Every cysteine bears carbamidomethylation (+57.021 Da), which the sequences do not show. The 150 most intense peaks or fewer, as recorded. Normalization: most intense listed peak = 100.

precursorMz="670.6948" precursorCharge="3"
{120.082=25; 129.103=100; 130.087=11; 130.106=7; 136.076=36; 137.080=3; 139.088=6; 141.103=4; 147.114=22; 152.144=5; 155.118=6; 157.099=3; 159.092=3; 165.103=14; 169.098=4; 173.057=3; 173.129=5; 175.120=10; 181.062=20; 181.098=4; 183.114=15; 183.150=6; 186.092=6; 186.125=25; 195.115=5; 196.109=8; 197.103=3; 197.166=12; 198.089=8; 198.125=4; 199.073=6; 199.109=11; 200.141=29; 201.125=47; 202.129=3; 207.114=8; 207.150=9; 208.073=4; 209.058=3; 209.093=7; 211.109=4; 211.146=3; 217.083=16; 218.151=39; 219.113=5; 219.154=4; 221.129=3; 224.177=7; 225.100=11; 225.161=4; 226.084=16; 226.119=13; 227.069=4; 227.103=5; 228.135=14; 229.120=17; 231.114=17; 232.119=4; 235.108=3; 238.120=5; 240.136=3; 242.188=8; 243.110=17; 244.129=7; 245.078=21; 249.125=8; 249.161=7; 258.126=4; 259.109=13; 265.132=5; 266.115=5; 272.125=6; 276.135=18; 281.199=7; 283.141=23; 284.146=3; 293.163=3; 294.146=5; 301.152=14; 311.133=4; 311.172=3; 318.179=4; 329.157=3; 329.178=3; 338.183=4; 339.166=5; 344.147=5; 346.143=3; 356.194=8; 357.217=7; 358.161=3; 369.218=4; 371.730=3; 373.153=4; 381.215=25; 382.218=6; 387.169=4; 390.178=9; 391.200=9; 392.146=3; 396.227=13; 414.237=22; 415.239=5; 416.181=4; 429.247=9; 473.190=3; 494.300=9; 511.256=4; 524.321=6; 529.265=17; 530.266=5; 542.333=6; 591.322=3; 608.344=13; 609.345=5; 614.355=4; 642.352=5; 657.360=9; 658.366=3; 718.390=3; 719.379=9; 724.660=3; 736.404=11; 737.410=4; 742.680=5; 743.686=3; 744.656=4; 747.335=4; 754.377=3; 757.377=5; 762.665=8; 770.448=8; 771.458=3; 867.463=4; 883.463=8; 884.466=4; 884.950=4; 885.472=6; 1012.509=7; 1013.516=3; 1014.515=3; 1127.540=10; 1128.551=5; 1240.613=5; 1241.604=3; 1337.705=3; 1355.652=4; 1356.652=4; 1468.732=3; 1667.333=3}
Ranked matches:
1. IKDGKLDIDEFQNLYAK, probability 99%
PTMs: none
Molecular formula: C91H144N22O29
Monoisotopic mass: 2009.0470 Da
Precursor error: +7.8 ppm
Matched intensity: 49%
Backbone bonds with an ion: 15 of 16
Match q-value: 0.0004
Organism: Mytilus galloprovincialis
Precursor neutral mass: 2009.063 Da
Stretches of unproven order: I1-K2
Fragment assignments: 120.082 = imm. F, 129.103 = y1-H2O, 130.087 = y1-NH3, 130.106 = y1-H2O+i, 136.076 = imm. Y, 137.080 = imm. Y+i, 147.114 = y1, 199.109 = b4-NH3²⁺, 200.141 = y2-H2O, 201.125 = y2-NH3, 202.129 = y2-NH3+i, 218.151 = y2, 219.154 = y2+i, 224.177 = b2-H2O, 225.161 = b2-NH3, 242.188 = b2, 301.152 = internal-KDG, 344.147 = internal-DID, 356.194 = internal-QNL, 357.217 = b3, 358.161 = internal-IDE, 381.215 = y3, 382.218 = y3+i, 390.178 = internal-FQN, 391.200 = internal-NLY, 392.146 = internal-DEF, 396.227 = b4-H2O, 414.237 = b4, 415.239 = b4+i, 429.247 = internal-KDGK, 473.190 = internal-DIDE, 494.300 = y4, 524.321 = b5-H2O, 542.333 = b5, 591.322 = y5-NH3, 608.344 = y5, 609.345 = y5+i, 719.379 = y6-NH3, 736.404 = y6, 737.410 = y6+i, 770.448 = b7, 771.458 = b7+i, 883.463 = y7, 884.466 = y7+i, 884.950 = y15²⁺, 1012.509 = y8, 1013.516 = y8+i, 1014.515 = y8+2i, 1127.540 = y9, 1128.551 = y9+i, 1240.613 = y10, 1355.652 = y11, 1356.652 = y11+i, 1468.732 = y12

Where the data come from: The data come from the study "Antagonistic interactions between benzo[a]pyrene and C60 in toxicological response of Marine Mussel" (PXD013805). Sample origin: Mytilus galloprovincialis. Marine mussels were exposed for 3 days to benzo[a]pyrene, fullerene (nC60) or mixtures of benzo[a]pyrene with 1 mg/L nC60, against a DMSO vehicle control, to study the interaction of the two contaminants. Label-free shotgun proteomics of digestive gland tissue (3 pooled mussels per replicate) was used alongside DNA damage biomarkers and chemical uptake measurements. Experimental condition: material: digestive gland. Digestion enzyme: trypsin. MS instrument: LTQ Orbitrap Velos.